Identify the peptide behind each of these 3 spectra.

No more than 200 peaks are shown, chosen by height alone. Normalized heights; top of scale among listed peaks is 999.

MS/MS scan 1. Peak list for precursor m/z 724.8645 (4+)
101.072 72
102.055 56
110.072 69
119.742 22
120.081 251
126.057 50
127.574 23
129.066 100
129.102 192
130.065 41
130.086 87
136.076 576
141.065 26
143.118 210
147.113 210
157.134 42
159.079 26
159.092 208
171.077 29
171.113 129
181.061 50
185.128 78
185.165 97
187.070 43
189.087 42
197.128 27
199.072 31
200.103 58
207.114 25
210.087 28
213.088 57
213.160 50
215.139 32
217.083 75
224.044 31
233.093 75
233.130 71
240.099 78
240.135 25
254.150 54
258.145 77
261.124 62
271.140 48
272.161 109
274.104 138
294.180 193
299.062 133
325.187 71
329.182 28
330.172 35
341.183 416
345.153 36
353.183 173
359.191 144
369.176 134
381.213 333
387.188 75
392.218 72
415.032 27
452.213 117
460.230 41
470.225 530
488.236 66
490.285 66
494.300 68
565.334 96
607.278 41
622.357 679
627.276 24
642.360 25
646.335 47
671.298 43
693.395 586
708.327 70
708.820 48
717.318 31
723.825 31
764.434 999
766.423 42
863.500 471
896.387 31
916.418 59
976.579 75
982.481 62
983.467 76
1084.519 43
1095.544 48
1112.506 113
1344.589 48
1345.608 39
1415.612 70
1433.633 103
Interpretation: ESGITPDFTAGHSLGEYSALVAAGALSFK (very strong)
Formula: C130H198N32O43 | Theoretical neutral mass: 2895.4291 Da | Error: -0.1 ppm | Neutral mass: 2895.429 Da
Fragment matches: 147.113: y1, 294.180: y2, 381.213: y3, 494.300: y4, 565.334: y5, 622.357: y6, 693.395: y7, 764.434: y8, 863.500: y9, 976.579: y10, 217.083: b2, 274.104: b3, 387.188: b4, 488.236: b5, 607.278: b12^2, 129.102: y1-18, 130.086: y1-17, 199.072: b2-18, 369.176: b4-18, 470.225: b5-18, 916.418: b18-18^2, 102.055: a1, 189.087: a2, 359.191: a4, 101.072: internal AG-28, 129.066: internal AG, 143.118: internal GI-28, 157.134: internal AL-28, 171.113: internal GI, 185.128: internal AL, 185.165: internal LV-28, 187.070: internal GE, 197.128: internal IT-18, 200.103: internal AAG, 213.088: internal PD, 213.160: internal LV, 215.139: internal IT, 240.135: internal SGI-18, 254.150: internal GIT-18, 258.145: internal SGI, 271.140: internal AAGA, 272.161: internal GIT, 329.182: internal GALS, 110.072: immonium H, 120.081: immonium F, 136.076: immonium Y

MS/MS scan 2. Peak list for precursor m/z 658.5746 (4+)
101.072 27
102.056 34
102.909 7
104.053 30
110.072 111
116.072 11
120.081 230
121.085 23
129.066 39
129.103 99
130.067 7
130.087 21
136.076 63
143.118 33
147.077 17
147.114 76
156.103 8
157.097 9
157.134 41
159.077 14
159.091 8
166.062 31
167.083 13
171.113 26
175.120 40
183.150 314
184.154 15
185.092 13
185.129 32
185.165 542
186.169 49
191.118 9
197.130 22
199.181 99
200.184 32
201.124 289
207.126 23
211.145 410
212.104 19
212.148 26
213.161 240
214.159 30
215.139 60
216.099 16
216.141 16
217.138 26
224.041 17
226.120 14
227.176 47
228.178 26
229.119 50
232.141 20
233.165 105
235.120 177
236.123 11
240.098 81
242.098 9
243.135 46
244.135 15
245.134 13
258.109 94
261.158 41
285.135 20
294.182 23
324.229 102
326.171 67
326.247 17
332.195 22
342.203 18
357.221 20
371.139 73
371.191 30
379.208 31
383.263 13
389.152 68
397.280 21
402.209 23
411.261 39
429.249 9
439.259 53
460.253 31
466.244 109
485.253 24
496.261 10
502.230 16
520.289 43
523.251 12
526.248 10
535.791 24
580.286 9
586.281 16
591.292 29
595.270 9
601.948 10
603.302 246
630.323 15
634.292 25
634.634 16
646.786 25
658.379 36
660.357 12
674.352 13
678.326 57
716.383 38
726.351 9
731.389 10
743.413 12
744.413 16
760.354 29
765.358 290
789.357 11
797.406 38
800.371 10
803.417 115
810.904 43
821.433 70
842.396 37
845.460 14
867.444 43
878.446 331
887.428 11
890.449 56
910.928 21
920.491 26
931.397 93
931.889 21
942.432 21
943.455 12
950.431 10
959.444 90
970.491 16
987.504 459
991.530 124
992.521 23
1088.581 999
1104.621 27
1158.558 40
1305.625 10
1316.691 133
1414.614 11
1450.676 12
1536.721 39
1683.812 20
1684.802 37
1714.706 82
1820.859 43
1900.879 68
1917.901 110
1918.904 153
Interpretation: VLEQMIPHFSGSFGNPSSIHSFGR (very strong)
Formula: C118H175N33O34S | Theoretical neutral mass: 2630.2700 Da | Error: -0.3 ppm | Neutral mass: 2630.269 Da
Fragment matches: 175.120: y1, 232.141: y2, 379.208: y3, 466.244: y4, 603.302: y5, 716.383: y6, 803.417: y7, 402.209: y7^2, 890.449: y8, 987.504: y9, 1158.558: y11, 1305.625: y12, 1536.721: y15, 1683.812: y16, 842.396: y16^2, 1820.859: y17, 910.928: y17^2, 1917.901: y18, 959.444: y18^2, 213.161: b2, 342.203: b3, 586.281: y5-17, 970.491: y9-17, 485.253: y9-18^2, 760.354: y15-17^2, 1900.879: y18-17, 185.165: a2, 371.139: internal EQM-18, 371.191: internal LEQ, 389.152: internal EQM, 502.230: internal LEQM, 101.072: immonium Q, 102.056: immonium E, 104.053: immonium M, 110.072: immonium H, 120.081: immonium F, 121.085: immonium F isotope, 186.169: a2 isotope, 1684.802: y16 isotope, 1918.904: y18 isotope

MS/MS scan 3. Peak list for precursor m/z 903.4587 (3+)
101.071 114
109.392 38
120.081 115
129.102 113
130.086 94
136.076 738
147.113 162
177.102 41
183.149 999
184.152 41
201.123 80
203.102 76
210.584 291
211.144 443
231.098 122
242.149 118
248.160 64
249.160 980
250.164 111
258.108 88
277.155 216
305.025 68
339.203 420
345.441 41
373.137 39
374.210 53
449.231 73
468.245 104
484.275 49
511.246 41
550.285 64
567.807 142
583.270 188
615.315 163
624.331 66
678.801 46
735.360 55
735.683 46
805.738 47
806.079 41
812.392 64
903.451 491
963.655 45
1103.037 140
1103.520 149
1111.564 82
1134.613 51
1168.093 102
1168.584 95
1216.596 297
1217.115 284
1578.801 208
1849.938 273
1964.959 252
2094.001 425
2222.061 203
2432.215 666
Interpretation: YIPLQEDGTISLEDVRETVTSNTK (very strong)
Formula: C116H190N30O44 | Theoretical neutral mass: 2707.3552 Da | Error: -0.4 ppm | Neutral mass: 2707.354 Da
Fragment matches: 147.113: y1, 248.160: y2, 449.231: y4, 550.285: y5, 1134.613: y10, 567.807: y10^2, 1578.801: y14, 1849.938: y17, 1964.959: y18, 2094.001: y19, 2222.061: y20, 1111.564: y20^2, 1168.093: y21^2, 2432.215: y22, 1216.596: y22^2, 277.155: b2, 374.210: b3, 129.102: y1-18, 130.086: y1-17, 1103.037: y20-17^2, 249.160: a2, 183.149: internal IP-28, 201.123: internal IS, 203.102: internal ET-28, 211.144: internal IP, 231.098: internal ET, 242.149: internal LQ, 258.108: internal QE, 339.203: internal PLQ, 373.137: internal QED, 468.245: internal PLQE, 583.270: internal PLQED, 101.071: immonium Q, 136.076: immonium Y, 184.152: internal IP-28 isotope, 250.164: a2 isotope

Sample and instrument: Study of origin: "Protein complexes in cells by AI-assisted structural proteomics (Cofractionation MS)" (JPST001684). Organism of origin: Bacillus subtilis subsp. subtilis str. 168. Peptides were produced with trypsin as the protease. The data come from Q Exactive.